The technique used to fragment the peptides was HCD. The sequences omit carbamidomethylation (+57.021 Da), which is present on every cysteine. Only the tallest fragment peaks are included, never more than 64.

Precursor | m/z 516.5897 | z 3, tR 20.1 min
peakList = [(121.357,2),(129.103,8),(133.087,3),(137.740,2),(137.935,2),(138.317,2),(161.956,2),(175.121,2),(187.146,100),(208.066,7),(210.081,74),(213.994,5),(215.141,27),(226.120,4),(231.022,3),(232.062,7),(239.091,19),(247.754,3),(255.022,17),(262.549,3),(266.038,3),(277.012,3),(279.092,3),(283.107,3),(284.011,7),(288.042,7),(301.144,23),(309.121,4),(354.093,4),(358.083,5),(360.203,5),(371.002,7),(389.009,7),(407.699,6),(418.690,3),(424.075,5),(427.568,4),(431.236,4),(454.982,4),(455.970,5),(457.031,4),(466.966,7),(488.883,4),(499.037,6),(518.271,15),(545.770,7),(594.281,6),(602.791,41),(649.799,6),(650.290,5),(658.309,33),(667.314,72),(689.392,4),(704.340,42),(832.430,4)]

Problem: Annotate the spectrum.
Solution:
187.146 a2
667.314 y13++
704.340 y7
602.791 y12++
658.309 y13-H2O++
215.141 b2
518.271 y5
545.770 y11++
594.281 y12-NH3++
360.203 y3
431.236 y4
832.430 y8
175.121 y1

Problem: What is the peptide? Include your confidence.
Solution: TLENGSNKGESAANR
Estimated confidence: 0.99

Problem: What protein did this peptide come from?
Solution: Homeobox protein Mohawk (MKX, Q8IYA7), residues 281 to 295.

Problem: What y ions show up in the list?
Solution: y1, y3, y4, y5, y7, y8, y11, y12 and y13.

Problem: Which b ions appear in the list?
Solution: b2.

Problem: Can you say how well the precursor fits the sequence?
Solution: Error +8.8 ppm vs. calculated m/z 516.5851.